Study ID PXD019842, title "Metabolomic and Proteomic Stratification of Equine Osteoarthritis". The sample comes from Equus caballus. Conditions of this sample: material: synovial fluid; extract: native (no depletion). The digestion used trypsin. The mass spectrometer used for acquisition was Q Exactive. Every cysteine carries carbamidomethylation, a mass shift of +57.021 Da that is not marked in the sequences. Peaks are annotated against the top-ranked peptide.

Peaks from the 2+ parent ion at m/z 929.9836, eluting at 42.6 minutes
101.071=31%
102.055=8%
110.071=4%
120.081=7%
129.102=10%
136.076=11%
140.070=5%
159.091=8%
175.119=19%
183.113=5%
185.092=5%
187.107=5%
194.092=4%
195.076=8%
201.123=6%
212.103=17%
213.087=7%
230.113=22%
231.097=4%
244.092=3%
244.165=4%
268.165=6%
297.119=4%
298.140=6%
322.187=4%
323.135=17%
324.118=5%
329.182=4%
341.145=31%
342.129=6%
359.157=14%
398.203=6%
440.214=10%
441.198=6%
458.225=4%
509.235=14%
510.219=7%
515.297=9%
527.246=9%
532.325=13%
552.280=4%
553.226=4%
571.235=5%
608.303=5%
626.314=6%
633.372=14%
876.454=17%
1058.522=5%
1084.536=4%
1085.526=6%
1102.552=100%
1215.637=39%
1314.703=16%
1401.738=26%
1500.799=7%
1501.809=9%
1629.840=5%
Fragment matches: 101.071 [a1], 102.055 [Imm-E], 120.081 [Imm-F], 175.119 [y1], 187.107 [int VS], 212.103 [b2-H2O], 213.087 [b2-NH3], 230.113 [b2], 231.097 [int TQ[Deamidated]], 244.092 [int EGG], 322.187 [y2], 341.145 [b3-H2O], 342.129 [b3-NH3], 359.157 [b3], 440.214 [b4-H2O], 441.198 [b4-NH3], 458.225 [b4], 515.297 [y4-NH3], 527.246 [b5-H2O], 532.325 [y4], 571.235 [int PEGGET], 626.314 [b6-H2O], 633.372 [y5], 876.454 [y8], 1084.536 [y10-H2O], 1085.526 [y10-NH3], 1102.552 [y10], 1215.637 [y11], 1314.703 [y12], 1401.738 [y13], 1500.799 [y14], 1501.809 [y14 isotope], 1629.840 [y15]
Peptide: QTQ[Deamidated]VSVLPEGGETPLFR
Confidence: 90%
Next best: Q[Deamidated]TQVSVLPEGGETPLFR (5%)
Elemental formula: C82H131N21O28 | Calculated mass: 1857.9472 Da | Precursor mass error: +2.9 ppm | Explained intensity: 75% | Taxon: Equus caballus | Observed mass: 1857.953 Da | Residues the ladder does not order: Q1-T2, P8-E9, G10-E12, P14-L15